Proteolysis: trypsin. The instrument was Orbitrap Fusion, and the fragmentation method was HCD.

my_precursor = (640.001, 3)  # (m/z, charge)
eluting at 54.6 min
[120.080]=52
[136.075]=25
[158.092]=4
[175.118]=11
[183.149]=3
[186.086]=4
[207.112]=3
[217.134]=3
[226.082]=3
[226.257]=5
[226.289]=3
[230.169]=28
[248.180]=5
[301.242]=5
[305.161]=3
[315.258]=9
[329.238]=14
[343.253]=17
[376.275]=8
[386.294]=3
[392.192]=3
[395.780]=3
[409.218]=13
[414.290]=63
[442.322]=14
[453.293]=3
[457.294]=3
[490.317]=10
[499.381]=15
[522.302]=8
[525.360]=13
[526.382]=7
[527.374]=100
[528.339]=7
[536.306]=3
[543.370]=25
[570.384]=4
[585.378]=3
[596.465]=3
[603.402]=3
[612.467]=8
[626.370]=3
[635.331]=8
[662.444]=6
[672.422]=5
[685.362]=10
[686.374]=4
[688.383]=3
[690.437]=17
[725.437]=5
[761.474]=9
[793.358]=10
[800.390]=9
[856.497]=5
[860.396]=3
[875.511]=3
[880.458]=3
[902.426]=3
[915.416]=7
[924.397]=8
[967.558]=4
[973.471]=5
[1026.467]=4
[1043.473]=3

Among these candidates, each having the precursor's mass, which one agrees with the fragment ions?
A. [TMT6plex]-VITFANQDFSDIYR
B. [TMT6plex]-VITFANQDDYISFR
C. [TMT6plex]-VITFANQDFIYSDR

B, that is, [TMT6plex]-VITFANQDDYISFR. Series b and y, matched ions: 10 for A, 13 for B and 10 for C.

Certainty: 0.99
Identified fragments: imm F at 120.080, whole tag at 230.169, b3 at 543.370, imm Y at 136.075, b4 at 690.437, b2 at 442.322, b1 at 329.238, y3 at 409.218, b3-H2O at 525.360, y1 at 175.118, y5 at 685.362, y6 at 800.390, b5 at 761.474, y4 at 522.302, y7 at 915.416, a4 at 662.444, b4-H2O at 672.422, a1 at 301.242, y1-NH3 at 158.092, y3-NH3 at 392.192, y2-NH3 at 305.161, y8 at 1043.473, b6 at 875.511